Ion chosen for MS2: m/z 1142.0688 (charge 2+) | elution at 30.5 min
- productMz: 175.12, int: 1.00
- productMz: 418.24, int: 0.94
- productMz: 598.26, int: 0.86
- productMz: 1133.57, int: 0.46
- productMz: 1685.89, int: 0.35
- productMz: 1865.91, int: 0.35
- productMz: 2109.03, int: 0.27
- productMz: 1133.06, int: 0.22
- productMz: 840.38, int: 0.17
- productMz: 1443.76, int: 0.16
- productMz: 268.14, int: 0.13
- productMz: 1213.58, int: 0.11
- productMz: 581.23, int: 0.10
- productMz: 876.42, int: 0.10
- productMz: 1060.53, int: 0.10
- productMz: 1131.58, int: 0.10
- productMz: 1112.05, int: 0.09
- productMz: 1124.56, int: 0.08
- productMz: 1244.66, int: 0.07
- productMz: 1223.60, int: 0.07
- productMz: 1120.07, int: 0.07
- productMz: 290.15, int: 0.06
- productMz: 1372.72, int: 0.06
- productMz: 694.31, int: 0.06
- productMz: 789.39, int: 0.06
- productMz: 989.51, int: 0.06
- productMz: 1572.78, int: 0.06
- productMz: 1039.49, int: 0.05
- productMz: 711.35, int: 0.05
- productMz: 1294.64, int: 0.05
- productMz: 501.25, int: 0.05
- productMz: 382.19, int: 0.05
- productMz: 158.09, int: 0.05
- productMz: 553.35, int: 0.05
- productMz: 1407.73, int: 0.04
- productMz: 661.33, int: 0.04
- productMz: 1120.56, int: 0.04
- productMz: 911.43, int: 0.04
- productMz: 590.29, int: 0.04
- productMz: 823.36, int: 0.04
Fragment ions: y1 +R (175.12), y2 +D (290.15), y3 +K (418.24), y5 +GD (590.29), y6 +A (661.33), y8 +GA (789.39), y9 +S (876.42), y10 +L (989.51), y11 +A (1060.53), y12 +A (1131.58), y13 +L (1244.66), y14 +Q (1372.72), y15 +A (1443.76), y16 +E (1572.78), y17 +L (1685.89), b2 +[-17.0265]-QR (268.14), b3 +N (382.19), b5 +TD (598.26), b6 +L (711.35), b7 +E (840.38), b8 +A (911.43), b9 +Q (1039.49), b11 +LA (1223.60), b12 +A (1294.64), b13 +L (1407.73), b19 (1865.91), b21 +KD (2109.03), y1-NH3 (158.09), b5-NH3 (581.23), b6-NH3 (694.31), b7-NH3 (823.36), precursor-H2O^2+ (1133.06), precursor-NH3^2+ (1133.57)
Peptide: [-17.0265]-QRNTDLEAQLAALSGAAGDKDR (firm)
Modifications: cyclisation to pyroglutamate on the N-terminus
Formula: C93H155N31O36
Calculated monoisotopic mass: 2282.1251 Da
Precursor error: -0.9 ppm
Intensity explained: 93%
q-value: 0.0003
Species: Nitrospira moscoviensis
Neutral mass: 2282.123 Da
Order taken from the database: Q1-R2, T4-D5, G15-A16, G18-D19

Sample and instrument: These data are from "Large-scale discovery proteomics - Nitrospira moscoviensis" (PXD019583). Organism of origin: Nitrospira moscoviensis. Sample conditions: strain: M-1; genome: NZ_CP011801.1; material: cells; medium: NOB mineral salts medium with nitrite; setting: membrane bioreactor, steady state; extract: membrane protein fraction (DDM solubilised). Protein cleavage by trypsin. Measured on Q Exactive.